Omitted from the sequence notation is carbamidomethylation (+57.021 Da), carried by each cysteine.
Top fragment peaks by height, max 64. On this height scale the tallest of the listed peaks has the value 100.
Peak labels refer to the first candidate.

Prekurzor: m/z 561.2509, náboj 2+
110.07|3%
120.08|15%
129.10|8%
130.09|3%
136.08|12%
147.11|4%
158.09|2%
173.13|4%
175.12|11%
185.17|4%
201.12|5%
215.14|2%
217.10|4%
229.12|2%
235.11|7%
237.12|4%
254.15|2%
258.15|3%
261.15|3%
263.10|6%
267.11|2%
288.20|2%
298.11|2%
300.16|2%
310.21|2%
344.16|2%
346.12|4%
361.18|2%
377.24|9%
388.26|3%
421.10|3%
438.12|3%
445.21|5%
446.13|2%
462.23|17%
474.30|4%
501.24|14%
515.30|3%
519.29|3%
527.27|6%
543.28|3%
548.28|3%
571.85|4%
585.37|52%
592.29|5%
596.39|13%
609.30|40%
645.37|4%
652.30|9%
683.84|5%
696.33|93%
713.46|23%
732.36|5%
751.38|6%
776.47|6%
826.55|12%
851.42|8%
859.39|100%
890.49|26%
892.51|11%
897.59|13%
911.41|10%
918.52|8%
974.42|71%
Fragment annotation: 175.12 -> y1; 361.18 -> y3; 462.23 -> y4; 609.30 -> y5; 696.33 -> y6; 859.39 -> y7; 974.42 -> y8; 263.10 -> b2; 158.09 -> y1-NH3; 344.16 -> y3-NH3; 445.21 -> y4-NH3; 235.11 -> a2; 120.08 -> imm(F); 136.08 -> imm(Y)
Best candidate: FDYSFTGER (prob. 99%)
Precursor mass error: +4.2 ppm; Backbone bonds with an ion: 7 of 8; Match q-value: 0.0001; Source protein: protein-serine/threonine phosphatase (BN1205_027590, B6KRG7); Species: Toxoplasma gondii

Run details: The study covers Homo sapiens and Toxoplasma gondii RH. Recorded for this sample: strain: RH AP2XII-1 mAID / AP2XI-2 mAID; material: infected human foreskin fibroblast cells; genotype: AP2XII-1 and AP2XI-2 conditional double knockdown (auxin-inducible degron); treatment: indole-3-acetic acid (AP2 depletion); time: 48 h; medium: DMEM with 10% fetal bovine serum. Peptides were generated by digestion with trypsin. The instrument was Q Exactive HF.